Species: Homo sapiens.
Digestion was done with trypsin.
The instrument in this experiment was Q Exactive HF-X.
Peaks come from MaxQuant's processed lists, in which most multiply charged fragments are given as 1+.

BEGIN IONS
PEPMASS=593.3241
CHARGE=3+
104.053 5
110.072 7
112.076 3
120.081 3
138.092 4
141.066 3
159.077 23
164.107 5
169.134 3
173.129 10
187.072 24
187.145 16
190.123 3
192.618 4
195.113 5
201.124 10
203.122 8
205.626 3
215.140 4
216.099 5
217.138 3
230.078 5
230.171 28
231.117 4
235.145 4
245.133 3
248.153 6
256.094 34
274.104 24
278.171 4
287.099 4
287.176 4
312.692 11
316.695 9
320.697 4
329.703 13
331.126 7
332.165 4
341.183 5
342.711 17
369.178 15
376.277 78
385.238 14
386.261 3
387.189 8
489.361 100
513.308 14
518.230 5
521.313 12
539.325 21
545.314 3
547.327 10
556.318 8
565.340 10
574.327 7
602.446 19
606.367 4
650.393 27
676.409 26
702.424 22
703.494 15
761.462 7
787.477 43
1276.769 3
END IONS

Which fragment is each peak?
y1 (376.277), y2 (489.361), y3 (602.446), y4 (703.494), b2 (187.072), b3 (274.104), b4 (387.189), b5 (518.230), b3-H2O (256.094), b4-H2O (369.178), a2 (159.077), int SL-CO (173.129), int TI-CO (187.145), int SL (201.124), int MV-CO (203.122), int TI (215.140), int TN (216.099), int LM-CO (217.138), int ND (230.078), int MV (231.117), int LM (245.133), int NDG (287.099), int TND (331.126), int SLM (332.165), Imm-M (104.053), whole tag (230.171)

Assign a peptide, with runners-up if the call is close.
DASLMVTNDGATILK(+229.16)
Confidence in the match: very high, 99%

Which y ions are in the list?
y1, y2, y3 and y4.

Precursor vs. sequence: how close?
Error in ppm: +0.6 (calculated m/z 593.3238).